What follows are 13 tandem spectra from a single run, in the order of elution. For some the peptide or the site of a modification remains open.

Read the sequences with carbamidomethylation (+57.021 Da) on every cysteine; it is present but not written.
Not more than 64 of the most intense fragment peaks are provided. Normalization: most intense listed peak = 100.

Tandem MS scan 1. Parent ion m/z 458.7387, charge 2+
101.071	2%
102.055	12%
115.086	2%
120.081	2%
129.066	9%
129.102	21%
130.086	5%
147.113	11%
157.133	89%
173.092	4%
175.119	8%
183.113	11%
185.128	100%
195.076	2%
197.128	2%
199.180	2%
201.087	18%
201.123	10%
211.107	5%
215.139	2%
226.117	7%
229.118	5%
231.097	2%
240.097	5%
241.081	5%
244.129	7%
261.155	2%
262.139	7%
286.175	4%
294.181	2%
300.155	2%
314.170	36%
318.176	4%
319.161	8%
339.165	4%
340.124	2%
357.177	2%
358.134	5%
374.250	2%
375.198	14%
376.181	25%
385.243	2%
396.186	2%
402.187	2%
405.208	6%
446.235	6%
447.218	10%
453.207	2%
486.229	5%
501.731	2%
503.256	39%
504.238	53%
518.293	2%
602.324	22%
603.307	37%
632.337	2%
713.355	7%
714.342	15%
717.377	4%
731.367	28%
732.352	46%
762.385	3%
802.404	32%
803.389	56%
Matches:
1. IAEVGAGGN(+0.98)K 85%
2. anything else 15%
Fragment annotation: 147.113 = y1, 262.139 = y2, 319.161 = y3, 376.181 = y4, 447.218 = y5, 504.238 = y6, 603.307 = y7, 732.352 = y8, 803.389 = y9, 185.128 = b2, 314.170 = b3, 129.102 = y1-H2O, 130.086 = y1-NH3, 244.129 = y2-H2O, 714.342 = y8-H2O, 157.133 = a2, 286.175 = a3, 101.071 = int(GA-CO), 129.066 = int(GA), 173.092 = int(AE-CO), 201.087 = int(AE), 201.123 = int(EV-CO), 211.107 = int(EV-H2O), 229.118 = int(EV), 300.155 = int(AEV), 357.177 = int(AEVG), 102.055 = imm E

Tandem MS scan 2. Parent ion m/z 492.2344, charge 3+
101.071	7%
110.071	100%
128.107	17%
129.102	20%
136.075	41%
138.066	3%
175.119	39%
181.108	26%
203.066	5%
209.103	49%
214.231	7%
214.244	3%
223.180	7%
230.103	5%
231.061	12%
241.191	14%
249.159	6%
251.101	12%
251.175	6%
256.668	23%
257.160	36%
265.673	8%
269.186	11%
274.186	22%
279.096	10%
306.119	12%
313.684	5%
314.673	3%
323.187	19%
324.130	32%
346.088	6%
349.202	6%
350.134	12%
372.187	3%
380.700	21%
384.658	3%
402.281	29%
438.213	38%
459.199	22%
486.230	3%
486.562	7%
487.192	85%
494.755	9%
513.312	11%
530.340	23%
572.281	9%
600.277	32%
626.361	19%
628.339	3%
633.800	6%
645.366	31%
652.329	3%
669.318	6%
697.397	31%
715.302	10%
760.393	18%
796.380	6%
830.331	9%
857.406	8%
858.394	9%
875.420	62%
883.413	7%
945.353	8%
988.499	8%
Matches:
1. HADYLN(+0.98)DDQKVR 99%
Fragment annotation: 175.119 = y1, 274.186 = y2, 402.281 = y3, 530.340 = y4, 265.673 = y4 2+, 645.366 = y5, 323.187 = y5 2+, 760.393 = y6, 380.700 = y6 2+, 875.420 = y7, 438.213 = y7 2+, 988.499 = y8, 494.755 = y8 2+, 633.800 = y10 2+, 669.318 = y11 2+, 209.103 = b2, 324.130 = b3, 487.192 = b4, 600.277 = b5, 715.302 = b6, 830.331 = b7, 945.353 = b8, 257.160 = y2-NH3, 513.312 = y4-NH3, 628.339 = y5-NH3, 314.673 = y5-NH3 2+, 372.187 = y6-NH3 2+, 857.406 = y7-H2O, 858.394 = y7-NH3, 306.119 = b3-H2O, 181.108 = a2, 459.199 = a4, 572.281 = a5, 486.230 = parent-H2O 3+, 486.562 = parent-NH3 3+, 203.066 = int(N(+0.98)D-CO), 231.061 = int(N(+0.98)D), 251.101 = int(DY-CO), 279.096 = int(DY), 346.088 = int(N(+0.98)DD), 350.134 = int(ADY), 101.071 = imm Q, 110.071 = imm H, 136.075 = imm Y

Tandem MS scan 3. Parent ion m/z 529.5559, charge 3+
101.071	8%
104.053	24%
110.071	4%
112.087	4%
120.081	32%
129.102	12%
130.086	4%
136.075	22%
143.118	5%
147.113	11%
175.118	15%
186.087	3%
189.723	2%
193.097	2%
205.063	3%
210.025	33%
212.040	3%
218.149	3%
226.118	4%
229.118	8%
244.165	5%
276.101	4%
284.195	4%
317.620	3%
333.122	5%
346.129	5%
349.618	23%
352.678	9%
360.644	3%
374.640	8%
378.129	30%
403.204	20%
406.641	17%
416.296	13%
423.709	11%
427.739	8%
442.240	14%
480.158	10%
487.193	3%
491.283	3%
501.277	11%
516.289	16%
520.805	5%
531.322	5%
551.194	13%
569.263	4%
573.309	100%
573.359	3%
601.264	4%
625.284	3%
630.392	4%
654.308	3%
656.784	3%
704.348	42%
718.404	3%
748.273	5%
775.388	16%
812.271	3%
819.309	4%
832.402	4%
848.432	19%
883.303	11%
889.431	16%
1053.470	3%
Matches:
1. M(+31.99)GQMAM(+15.99)GGAMGINNR 60%
2. MGQM(+31.99)AM(+15.99)GGAMGINNR 30%
The doubt is over which residue is modified.
Fragment annotation for the first candidate: 175.118 = y1, 403.204 = y3, 516.289 = y4, 573.309 = y5, 704.348 = y6, 352.678 = y6 2+, 775.388 = y7, 832.402 = y8, 889.431 = y9, 480.158 = b4, 551.194 = b5, 812.271 = b8, 883.303 = b9, 748.273 = b8-CH4SO, 819.309 = b9-CH4SO, 186.087 = int(GQ), 205.063 = int(M(+15.99)G), 276.101 = int(AM(+15.99)G), 333.122 = int(AM(+15.99)GG), 101.071 = imm Q, 104.053 = imm M, 112.087 = imm R-NH3

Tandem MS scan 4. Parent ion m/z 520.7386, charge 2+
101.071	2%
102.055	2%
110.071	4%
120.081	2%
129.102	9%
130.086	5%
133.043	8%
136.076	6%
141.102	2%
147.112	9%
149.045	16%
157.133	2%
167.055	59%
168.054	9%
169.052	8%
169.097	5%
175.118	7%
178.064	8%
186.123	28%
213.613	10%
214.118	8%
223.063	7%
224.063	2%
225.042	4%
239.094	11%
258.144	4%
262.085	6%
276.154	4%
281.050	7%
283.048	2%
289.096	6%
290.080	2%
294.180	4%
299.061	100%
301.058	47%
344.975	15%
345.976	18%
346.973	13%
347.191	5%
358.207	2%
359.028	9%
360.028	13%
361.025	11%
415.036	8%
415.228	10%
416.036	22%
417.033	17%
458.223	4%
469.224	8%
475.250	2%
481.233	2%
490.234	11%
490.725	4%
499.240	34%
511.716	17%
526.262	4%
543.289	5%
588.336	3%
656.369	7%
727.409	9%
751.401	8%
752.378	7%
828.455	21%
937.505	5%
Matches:
1. CQ(+0.98)YLQAEK 90%
Fragment annotation: 147.112 = y1, 276.154 = y2, 347.191 = y3, 475.250 = y4, 588.336 = y5, 751.401 = y6, 290.080 = b2, 129.102 = y1-H2O, 130.086 = y1-NH3, 258.144 = y2-H2O, 458.223 = y4-NH3, 133.043 = a1, 262.085 = a2, 101.071 = imm Q, 102.055 = imm E, 136.076 = imm Y

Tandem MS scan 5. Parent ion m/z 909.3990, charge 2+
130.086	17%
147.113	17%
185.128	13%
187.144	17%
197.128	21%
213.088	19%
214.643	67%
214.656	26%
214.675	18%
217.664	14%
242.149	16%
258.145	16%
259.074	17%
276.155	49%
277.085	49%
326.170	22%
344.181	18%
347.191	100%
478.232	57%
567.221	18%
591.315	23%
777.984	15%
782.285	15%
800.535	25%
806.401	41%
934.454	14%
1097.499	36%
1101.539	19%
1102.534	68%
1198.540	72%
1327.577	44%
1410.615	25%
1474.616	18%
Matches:
1. LTEM(+15.99)ETM(+31.99)QSQLMAEK 90%
Fragment annotation: 147.113 = y1, 276.155 = y2, 347.191 = y3, 478.232 = y4, 591.315 = y5, 806.401 = y7, 1097.499 = y9, 1198.540 = y10, 1327.577 = y11, 1474.616 = y12, 344.181 = b3, 130.086 = y1-NH3, 258.145 = y2-H2O, 1410.615 = y12-CH4SO, 197.128 = b2-H2O, 326.170 = b3-H2O, 187.144 = a2, 242.149 = int(QL), 259.074 = int(EM(+15.99)-H2O), 277.085 = int(EM(+15.99))

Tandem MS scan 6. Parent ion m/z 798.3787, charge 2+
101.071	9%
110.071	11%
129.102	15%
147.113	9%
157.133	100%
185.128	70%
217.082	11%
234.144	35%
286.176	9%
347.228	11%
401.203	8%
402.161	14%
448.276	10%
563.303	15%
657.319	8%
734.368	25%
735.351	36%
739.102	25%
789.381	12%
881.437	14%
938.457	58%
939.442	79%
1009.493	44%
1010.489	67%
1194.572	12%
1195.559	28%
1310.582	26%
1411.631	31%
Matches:
1. AITDGQ(+0.98)AGFGNDTLSK 50%
2. AITDGQAGFGN(+0.98)DTLSK 45%
The doubt is over which residue is modified.
Fragment annotation for the first candidate: 147.113 = y1, 234.144 = y2, 347.228 = y3, 448.276 = y4, 563.303 = y5, 734.368 = y7, 881.437 = y8, 938.457 = y9, 1009.493 = y10, 1195.559 = y12, 1310.582 = y13, 1411.631 = y14, 185.128 = b2, 286.176 = b3, 401.203 = b4, 129.102 = y1-H2O, 157.133 = a2, 789.381 = parent-H2O 2+, 217.082 = int(TD)

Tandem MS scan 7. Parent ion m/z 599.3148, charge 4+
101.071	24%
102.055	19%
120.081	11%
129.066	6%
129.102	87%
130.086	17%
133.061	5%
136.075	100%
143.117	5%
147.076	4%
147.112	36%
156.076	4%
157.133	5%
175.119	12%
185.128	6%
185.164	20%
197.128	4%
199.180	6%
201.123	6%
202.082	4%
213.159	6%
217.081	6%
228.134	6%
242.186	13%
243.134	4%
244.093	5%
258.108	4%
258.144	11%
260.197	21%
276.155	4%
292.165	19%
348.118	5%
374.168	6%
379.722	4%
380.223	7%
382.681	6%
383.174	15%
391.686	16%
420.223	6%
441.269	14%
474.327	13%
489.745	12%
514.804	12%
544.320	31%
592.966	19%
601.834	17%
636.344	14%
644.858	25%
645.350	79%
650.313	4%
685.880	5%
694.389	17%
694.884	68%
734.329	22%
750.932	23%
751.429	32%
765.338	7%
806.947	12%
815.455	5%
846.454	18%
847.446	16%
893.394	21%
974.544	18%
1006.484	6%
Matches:
1. YKQETDQLVSN(+0.98)LKEENTLLK 98%
Fragment annotation: 147.112 = y1, 260.197 = y2, 474.327 = y4, 846.454 = y7, 974.544 = y8, 544.320 = y9 2+, 601.834 = y10 2+, 645.350 = y11 2+, 694.884 = y12 2+, 751.429 = y13 2+, 815.455 = y14 2+, 292.165 = b2, 420.223 = b3, 650.313 = b5, 765.338 = b6, 383.174 = b6 2+, 893.394 = b7, 1006.484 = b8, 129.102 = y1-H2O, 130.086 = y1-NH3, 242.186 = y2-H2O, 636.344 = y11-H2O 2+, 685.880 = y12-H2O 2+, 806.947 = y14-NH3 2+, 374.168 = b6-H2O 2+, 185.164 = int(LV-CO), 213.159 = int(LV), 217.081 = int(TD), 244.093 = int(DQ), 258.108 = int(QE), 258.144 = int(KE), 101.071 = imm Q, 102.055 = imm E, 136.075 = imm Y

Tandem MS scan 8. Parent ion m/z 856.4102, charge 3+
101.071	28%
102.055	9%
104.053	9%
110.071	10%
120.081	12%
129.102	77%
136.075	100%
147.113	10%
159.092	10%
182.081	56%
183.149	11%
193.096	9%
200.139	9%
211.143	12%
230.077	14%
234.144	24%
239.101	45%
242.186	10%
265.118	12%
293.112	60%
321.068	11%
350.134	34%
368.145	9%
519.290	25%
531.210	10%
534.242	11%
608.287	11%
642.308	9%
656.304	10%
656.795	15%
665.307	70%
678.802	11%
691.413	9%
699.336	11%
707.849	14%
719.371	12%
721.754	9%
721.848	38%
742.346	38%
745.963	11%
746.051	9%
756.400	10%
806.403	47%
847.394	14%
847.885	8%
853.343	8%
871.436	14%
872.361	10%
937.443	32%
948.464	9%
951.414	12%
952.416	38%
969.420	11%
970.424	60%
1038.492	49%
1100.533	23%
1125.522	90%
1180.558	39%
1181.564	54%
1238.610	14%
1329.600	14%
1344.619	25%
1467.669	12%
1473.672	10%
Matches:
1. IKETHFDTQN(+0.98)NISTMSAEWVSK 55%
2. IKETHFDTQNN(+0.98)ISTMSAEWVSK 30%
3. anything else 15%
The doubt is over which residue is modified.
Fragment annotation for the first candidate: 147.113 = y1, 234.144 = y2, 519.290 = y4, 719.371 = y6, 806.403 = y7, 937.443 = y8, 1038.492 = y9, 1125.522 = y10, 1238.610 = y11, 1467.669 = y13, 242.186 = b2, 756.400 = b6, 871.436 = b7, 1100.533 = b9, 608.287 = b10 2+, 1329.600 = b11, 665.307 = b11 2+, 721.848 = b12 2+, 129.102 = y1-H2O, 656.304 = b11-H2O 2+, 656.795 = b11-NH3 2+, 101.071 = imm Q, 102.055 = imm E, 104.053 = imm M, 110.071 = imm H, 120.081 = imm F, 159.092 = imm W

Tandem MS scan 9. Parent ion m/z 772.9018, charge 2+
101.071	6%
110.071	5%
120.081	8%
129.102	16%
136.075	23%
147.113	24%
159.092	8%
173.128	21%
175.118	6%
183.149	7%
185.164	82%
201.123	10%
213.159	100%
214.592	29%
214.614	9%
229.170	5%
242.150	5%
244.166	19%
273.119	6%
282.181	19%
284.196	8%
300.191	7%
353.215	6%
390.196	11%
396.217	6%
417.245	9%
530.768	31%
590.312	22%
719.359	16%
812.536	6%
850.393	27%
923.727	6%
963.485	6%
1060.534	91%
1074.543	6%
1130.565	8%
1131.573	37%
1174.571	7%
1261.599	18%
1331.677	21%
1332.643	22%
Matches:
1. VLASNPIMESIGN(+0.98)AK 90%
Fragment annotation: 147.113 = y1, 390.196 = y4, 590.312 = y6, 719.359 = y7, 850.393 = y8, 963.485 = y9, 1060.534 = y10, 530.768 = y10 2+, 1174.571 = y11, 1261.599 = y12, 1332.643 = y13, 213.159 = b2, 284.196 = b3, 129.102 = y1-H2O, 201.123 = y2-NH3, 353.215 = b4-H2O, 185.164 = a2, 273.119 = int(ASN)

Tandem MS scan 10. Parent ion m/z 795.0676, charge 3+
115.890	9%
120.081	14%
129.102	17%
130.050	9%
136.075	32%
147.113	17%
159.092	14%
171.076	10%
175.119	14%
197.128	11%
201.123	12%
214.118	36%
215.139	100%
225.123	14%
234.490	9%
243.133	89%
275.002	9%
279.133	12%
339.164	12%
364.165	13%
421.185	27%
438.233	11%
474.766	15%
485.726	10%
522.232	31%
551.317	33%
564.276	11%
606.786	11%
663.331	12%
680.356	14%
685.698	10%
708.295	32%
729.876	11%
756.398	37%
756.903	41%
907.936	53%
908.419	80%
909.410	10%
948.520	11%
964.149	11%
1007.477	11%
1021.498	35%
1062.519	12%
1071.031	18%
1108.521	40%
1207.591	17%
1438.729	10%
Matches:
1. ELVNLIN(+0.98)NHQVTVISGETGCGK 45%
2. ELVNLINN(+0.98)HQVTVISGETGCGK 40%
3. ELVNLINNHQ(+0.98)VTVISGETGCGK 5%
The doubt is over which residue is modified.
Fragment annotation for the first candidate: 147.113 = y1, 364.165 = y3, 421.185 = y4, 522.232 = y5, 708.295 = y7, 908.419 = y9, 1007.477 = y10, 1108.521 = y11, 1207.591 = y12, 907.936 = y17 2+, 1021.498 = y19 2+, 1071.031 = y20 2+, 243.133 = b2, 129.102 = y1-H2O, 1062.519 = y20-NH3 2+, 225.123 = b2-H2O, 438.233 = b4-H2O, 551.317 = b5-H2O, 729.876 = b13-NH3 2+, 215.139 = a2, 201.123 = int(VT), 214.118 = int(VN)

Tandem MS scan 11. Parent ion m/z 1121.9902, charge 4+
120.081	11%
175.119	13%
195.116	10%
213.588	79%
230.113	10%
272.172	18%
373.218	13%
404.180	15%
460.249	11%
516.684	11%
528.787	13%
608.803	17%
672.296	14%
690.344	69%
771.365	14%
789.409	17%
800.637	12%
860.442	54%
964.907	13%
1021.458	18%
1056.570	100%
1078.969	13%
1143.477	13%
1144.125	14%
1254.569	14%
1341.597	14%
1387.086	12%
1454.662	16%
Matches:
1. ENQEGDKEEDHAGTFQIIDEEETQFM(+15.99)SNCPVAVTESTPR as its M+1 isotope 85%
2. anything else 15%
Fragment annotation: 175.119 = y1, 272.172 = y2, 373.218 = y3, 460.249 = y4, 690.344 = y6, 789.409 = y7, 860.442 = y8, 1056.570 = y10, 528.787 = y10 2+, 608.803 = y11 2+, 964.907 = b17 2+, 1021.458 = b18 2+, 1078.969 = b19 2+, 1387.086 = b24 2+, 230.113 = int(TQ), 120.081 = imm F

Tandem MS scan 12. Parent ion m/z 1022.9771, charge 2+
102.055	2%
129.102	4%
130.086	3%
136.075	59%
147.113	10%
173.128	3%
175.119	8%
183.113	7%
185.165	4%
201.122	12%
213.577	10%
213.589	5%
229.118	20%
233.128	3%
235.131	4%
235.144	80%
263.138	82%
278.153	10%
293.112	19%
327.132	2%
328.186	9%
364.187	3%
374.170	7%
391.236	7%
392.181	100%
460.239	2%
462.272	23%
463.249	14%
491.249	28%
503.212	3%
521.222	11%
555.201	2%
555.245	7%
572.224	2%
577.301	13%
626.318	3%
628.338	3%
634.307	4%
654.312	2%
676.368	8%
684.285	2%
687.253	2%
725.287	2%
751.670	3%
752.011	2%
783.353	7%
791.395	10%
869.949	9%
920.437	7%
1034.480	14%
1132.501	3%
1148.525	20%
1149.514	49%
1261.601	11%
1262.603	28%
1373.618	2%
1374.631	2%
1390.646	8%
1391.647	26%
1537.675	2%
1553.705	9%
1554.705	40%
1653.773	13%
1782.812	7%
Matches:
1. YVEVYEIN(+0.98)NEDVDALMK 95%
Fragment annotation: 147.113 = y1, 278.153 = y2, 391.236 = y3, 462.272 = y4, 577.301 = y5, 676.368 = y6, 791.395 = y7, 920.437 = y8, 1034.480 = y9, 1149.514 = y10, 1554.705 = y13, 1653.773 = y14, 1782.812 = y15, 263.138 = b2, 392.181 = b3, 491.249 = b4, 654.312 = b5, 783.353 = b6, 129.102 = y1-H2O, 130.086 = y1-NH3, 1373.618 = y12-H2O, 1537.675 = y13-NH3, 374.170 = b3-H2O, 235.144 = a2, 364.187 = a3, 626.318 = a5, 201.122 = int(VE-CO), 229.118 = int(VE), 293.112 = int(YE), 328.186 = int(VEV), 521.222 = int(EVYE), 102.055 = imm E, 136.075 = imm Y, 1374.631 = y12-H2O isotope

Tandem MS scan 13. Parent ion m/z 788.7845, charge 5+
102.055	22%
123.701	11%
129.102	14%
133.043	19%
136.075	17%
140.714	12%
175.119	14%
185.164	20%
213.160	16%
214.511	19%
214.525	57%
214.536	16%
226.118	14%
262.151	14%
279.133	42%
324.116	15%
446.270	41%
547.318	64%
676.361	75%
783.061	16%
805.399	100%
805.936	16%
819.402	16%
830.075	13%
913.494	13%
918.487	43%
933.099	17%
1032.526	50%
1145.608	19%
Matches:
1. QMELHPDKPPILLVAGKDDMEM(+15.99)CELNLEETGLTR as its M+1 isotope 20%
2. QM(+15.99)ELHPDKPPILLVAGKDDMEMCELNLEETGLTR as its M+1 isotope 20%
3. QMELHPDKPPILLVAGKDDM(+15.99)EMCELNLEETGLTR as its M+1 isotope 20%
4. anything else 40%
The doubt is over which residue is modified.
Fragment annotation for the first candidate: 175.119 = y1, 446.270 = y4, 547.318 = y5, 676.361 = y6, 805.399 = y7, 918.487 = y8, 1032.526 = y9, 1145.608 = y10, 185.164 = int(LV-CO), 213.160 = int(LV), 102.055 = imm E, 133.043 = imm C(cam)

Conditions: Species: Mus musculus. Recorded for this sample: material: brain lysate; extract: RNA pulldown eluate (biotin elution). Peptides were generated by digestion with trypsin. Data acquired on Q Exactive HF.